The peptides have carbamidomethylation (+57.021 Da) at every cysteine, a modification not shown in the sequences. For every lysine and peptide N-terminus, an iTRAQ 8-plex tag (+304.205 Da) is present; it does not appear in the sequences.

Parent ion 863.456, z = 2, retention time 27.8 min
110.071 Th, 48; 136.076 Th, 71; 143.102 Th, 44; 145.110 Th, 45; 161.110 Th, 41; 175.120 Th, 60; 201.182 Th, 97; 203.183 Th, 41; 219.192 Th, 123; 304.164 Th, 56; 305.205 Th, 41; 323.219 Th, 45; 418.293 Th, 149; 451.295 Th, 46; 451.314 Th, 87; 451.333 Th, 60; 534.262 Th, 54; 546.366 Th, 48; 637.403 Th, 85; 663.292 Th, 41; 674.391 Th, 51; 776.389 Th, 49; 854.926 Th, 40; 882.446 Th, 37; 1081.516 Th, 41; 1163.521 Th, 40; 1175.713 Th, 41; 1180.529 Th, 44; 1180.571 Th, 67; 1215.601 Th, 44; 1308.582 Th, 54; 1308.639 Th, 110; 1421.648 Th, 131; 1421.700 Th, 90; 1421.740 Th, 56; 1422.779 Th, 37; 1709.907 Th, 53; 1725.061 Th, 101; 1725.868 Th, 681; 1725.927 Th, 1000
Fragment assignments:
mz,ion
175.120,y_1
304.164,y_2
418.293,b_1
534.262,y_4
546.366,b_2
663.292,y_5
776.389,y_6
854.926,precursor-NH3++
1163.521,y_9-NH3
1180.529,y_9
1308.582,y_10
1422.779,b_9
Possible identities:
* LQQFELETEER [99%]
PTMs: only the fixed ones; Chemical formula: C68[13C]7H120N19[15N]O26; Calculated mass: 1724.8888 Da; Share of listed intensity explained: 17%; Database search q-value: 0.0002; Neutral mass: 1724.897 Da

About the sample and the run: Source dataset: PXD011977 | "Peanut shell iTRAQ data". Source organism: Arachis hypogaea. Experimental condition: run type: fraction series; material: shell; extract: high-pH reversed-phase peptide fraction; itraq channels: mixed treatment conditions. Protein digestion was performed with trypsin. Mass spectrometer used: TripleTOF 5600.